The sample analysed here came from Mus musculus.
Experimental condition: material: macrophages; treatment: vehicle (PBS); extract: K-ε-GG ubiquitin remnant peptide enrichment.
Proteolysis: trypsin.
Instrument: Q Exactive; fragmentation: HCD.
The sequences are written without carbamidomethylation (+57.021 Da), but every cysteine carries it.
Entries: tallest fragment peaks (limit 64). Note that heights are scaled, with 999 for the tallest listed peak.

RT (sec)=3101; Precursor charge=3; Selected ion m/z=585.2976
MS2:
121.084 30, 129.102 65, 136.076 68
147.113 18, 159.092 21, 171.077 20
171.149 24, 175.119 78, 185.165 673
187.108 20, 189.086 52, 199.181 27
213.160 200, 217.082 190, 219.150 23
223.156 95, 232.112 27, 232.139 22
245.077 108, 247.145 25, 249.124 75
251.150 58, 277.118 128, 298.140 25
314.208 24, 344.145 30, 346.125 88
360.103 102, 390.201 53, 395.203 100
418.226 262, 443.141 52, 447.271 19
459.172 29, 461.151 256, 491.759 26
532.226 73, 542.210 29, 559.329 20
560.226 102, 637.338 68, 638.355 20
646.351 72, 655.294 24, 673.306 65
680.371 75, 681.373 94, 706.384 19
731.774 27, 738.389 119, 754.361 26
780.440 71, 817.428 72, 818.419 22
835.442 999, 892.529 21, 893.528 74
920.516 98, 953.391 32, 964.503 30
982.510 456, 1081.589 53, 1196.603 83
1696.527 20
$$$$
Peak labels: Imm-Y 136.08, y1 175.12, a2 185.17, int TD-CO 189.09, b2 213.16, int TD 217.08, int VF-CO 219.15, y2 232.14, int DE 245.08, int VF 247.15, b3 314.21, int EDV 344.15, int TDE 346.13, int DED 360.10, y3 395.20, y6^2+ 418.23, int DEDV 459.17, int TDED 461.15, y7^2+ 491.76, y4 637.34, b6-H2O 655.29, b6 673.31, y5 738.39, b7-H2O 754.36, y6-H2O 817.43, y6-NH3 818.42, y6 835.44, y7-H2O 964.50, y7 982.51, y8 1081.59, y9 1196.60
Hits:
1. LVTDEDVFPTK[GG]YGR 99%
Molecular formula: C78H120N20O26; Mass error: +1.5 ppm; Intensity explained: 73%; Protein match: MOB kinase activator 2 (Mob2, Q8VI63); Location: 121-134; Protein's organism: Mus musculus; Precursor neutral mass: 1752.871 Da